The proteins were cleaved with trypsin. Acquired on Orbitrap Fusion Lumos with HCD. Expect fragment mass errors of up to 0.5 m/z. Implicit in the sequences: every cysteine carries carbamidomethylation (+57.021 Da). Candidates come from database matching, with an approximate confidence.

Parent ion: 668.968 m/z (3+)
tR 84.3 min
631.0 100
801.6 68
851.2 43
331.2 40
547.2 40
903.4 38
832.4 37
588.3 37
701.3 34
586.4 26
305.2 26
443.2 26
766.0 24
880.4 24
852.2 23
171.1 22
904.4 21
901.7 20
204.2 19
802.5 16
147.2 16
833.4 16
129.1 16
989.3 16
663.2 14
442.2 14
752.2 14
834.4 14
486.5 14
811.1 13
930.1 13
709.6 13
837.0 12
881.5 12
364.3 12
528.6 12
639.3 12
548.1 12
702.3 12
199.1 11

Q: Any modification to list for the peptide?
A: Modifications to report: none.

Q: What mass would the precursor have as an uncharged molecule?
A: (m/z − 1.00728) × 3 = 2003.882 Da.

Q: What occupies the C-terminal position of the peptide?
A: That is lysine (K).

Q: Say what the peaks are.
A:
y1 +K: 147.2
y3 +PS: 331.2
y5 +EQ: 588.3
y6 +I: 701.3
y7 +M: 832.4
y8 +A: 903.4
y11++ +EDI: 631.0
b4: 547.2
b8: 989.3
b12++: 709.6
b16++: 930.1
y1-H2O: 129.1
y4-NH3: 442.2
y8-H2O++: 443.2
p-H2O+++: 663.2
b4 13C: 548.1
y6 13C: 702.3
y7 13C: 833.4
y8 13C: 904.4

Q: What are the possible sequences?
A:
1. CEEQPTEDIAMIEQPSK | 99%

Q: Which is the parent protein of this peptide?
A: TP53-binding protein 1 (Tp53bp1, P70399), residues 221 to 237 (other genes whose proteins hold it: 1).

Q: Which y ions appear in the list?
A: y1, y3, y5, y6, y7, y8 and y11.

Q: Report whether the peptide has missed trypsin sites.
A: The peptide contains none.